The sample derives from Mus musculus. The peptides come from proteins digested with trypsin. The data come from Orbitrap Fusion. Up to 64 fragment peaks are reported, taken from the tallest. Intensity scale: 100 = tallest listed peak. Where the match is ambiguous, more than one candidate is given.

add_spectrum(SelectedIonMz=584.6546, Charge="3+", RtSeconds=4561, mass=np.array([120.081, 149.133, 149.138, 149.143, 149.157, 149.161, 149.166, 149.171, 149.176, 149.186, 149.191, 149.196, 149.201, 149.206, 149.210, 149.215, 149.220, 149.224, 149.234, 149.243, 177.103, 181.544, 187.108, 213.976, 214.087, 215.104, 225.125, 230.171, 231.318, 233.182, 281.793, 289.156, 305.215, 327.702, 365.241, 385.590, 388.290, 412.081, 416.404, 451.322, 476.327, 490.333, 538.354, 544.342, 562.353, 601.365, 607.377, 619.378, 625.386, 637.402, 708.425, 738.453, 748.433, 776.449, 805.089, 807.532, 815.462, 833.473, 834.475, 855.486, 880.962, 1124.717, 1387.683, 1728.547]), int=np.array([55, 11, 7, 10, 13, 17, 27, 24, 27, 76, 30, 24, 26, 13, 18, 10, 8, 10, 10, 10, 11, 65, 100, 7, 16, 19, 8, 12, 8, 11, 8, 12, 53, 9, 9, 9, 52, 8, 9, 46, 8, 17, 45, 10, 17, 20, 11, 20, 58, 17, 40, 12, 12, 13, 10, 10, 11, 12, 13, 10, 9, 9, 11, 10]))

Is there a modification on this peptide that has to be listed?
Affirmative: a TMTpro tag on K4, oxidation on M7 and a TMTpro tag on K10.

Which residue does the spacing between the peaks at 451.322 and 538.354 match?
The match is serine (S): gap 87.032, residue mass 87.032.

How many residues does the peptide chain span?
The peptide is 10 residues long.

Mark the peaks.
187.108  a2
625.386  y3
120.081  Imm-F
305.215  intact tag
451.322  y1
538.354  y2
708.425  y4-CH4SO
601.365  int(EK(tmtpro)G-H2O)
619.378  int(EK(tmtpro)G)
215.104  b2
637.402  int(K(tmtpro)GF)
776.449  b4
834.475  b5 iso1
833.473  b5
815.462  b5-H2O
607.377  y3-H2O

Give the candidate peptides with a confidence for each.
- DVEK(tmtpro)GFM(ox)SSK(tmtpro) (secure, 99%)

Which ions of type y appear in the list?
y1, y2 and y3.